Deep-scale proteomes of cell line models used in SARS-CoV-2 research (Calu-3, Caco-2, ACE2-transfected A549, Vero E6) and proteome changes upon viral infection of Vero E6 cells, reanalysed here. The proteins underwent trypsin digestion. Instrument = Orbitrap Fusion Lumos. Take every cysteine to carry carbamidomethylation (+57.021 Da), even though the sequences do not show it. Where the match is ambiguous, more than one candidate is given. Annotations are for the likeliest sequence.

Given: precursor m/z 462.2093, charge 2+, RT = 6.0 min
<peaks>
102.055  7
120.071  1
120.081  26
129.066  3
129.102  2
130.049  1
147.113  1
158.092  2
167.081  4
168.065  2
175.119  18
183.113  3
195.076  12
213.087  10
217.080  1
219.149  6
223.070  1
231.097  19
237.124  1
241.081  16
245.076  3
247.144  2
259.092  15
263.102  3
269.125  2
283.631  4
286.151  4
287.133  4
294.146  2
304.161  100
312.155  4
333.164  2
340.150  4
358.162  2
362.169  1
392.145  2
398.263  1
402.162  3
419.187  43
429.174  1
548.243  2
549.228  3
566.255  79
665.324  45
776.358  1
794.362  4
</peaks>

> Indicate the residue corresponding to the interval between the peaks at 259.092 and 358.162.
The step is 99.070; valine (V) has residue mass 99.068 and matches it.

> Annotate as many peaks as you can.
175.119 (y1 +R), 304.161 (y2 +E), 419.187 (y3 +D), 566.255 (y4 +F), 283.631 (y4++), 665.324 (y5 +V), 333.164 (y5++), 794.362 (y6 +E), 259.092 (b2 +EE), 358.162 (b3 +V), 158.092 (y1-NH3), 286.151 (y2-H2O), 287.133 (y2-NH3), 402.162 (y3-NH3), 548.243 (y4-H2O), 549.228 (y4-NH3), 776.358 (y6-H2O), 241.081 (b2-H2O), 340.150 (b3-H2O), 102.055 (a1), 231.097 (a2), 217.080 (internal DE-CO), 219.149 (internal VF-CO), 245.076 (internal DE), 247.144 (internal VF), 263.102 (internal FD), 362.169 (internal VFD), 392.145 (internal FDE), 120.081 (immonium F)

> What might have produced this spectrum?
EEVFDER
Conf.: near certain, 99%
Other candidates: none

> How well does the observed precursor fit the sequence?
Error in ppm: +0.9 (calculated m/z 462.2089).

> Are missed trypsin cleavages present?
The peptide contains none.